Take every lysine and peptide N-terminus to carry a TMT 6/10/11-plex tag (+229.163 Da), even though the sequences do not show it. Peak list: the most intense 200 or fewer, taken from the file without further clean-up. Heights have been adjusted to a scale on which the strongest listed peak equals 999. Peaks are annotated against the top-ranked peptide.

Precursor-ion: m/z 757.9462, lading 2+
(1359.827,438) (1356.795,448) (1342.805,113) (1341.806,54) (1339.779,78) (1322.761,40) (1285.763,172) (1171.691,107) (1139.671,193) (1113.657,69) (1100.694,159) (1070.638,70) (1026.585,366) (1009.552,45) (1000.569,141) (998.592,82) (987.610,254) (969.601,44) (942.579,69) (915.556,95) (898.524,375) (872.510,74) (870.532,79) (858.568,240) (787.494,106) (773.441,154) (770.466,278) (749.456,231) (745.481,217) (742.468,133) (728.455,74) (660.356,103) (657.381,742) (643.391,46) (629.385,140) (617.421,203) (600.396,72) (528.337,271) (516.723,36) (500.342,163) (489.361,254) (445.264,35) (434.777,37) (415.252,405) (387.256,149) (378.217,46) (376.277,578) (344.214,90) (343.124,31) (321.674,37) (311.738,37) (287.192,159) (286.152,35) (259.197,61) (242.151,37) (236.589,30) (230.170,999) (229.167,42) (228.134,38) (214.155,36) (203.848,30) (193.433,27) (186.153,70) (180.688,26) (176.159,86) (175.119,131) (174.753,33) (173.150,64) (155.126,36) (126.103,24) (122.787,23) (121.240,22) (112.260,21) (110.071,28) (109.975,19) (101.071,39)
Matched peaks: y1 +R = 175.119, y5 = 643.391, y6 +V = 742.468, y8 +SI = 942.579, y9 +Q = 1070.638, y10 +T = 1171.691, b1 +N = 344.214, b2 +T = 445.264, b4 +QS = 660.356, b5 +I = 773.441, b6 +V = 872.510, b7 +Q = 1000.569, b8 +L = 1113.657, y2-NH3 = 286.152, b10-H2O = 1322.761, Imm-Q = 101.071, cleaved tag = 230.170
Sequence: NTQSIVQLVQR
Confidence: good
Alternative assignments: none found
Elemental formula: C62[13C]4H116N19[15N]O20; Intensity explained: 22%; Backbone bonds with an ion: 9 of 10; Neutral mass: 1513.878 Da; Order not shown by the fragments: V9-Q10

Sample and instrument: The biological material was derived from Canis lupus familiaris. Sample conditions: strain: MDCK-II. Digestion protease: trypsin. The measurements were made on Orbitrap Fusion Lumos.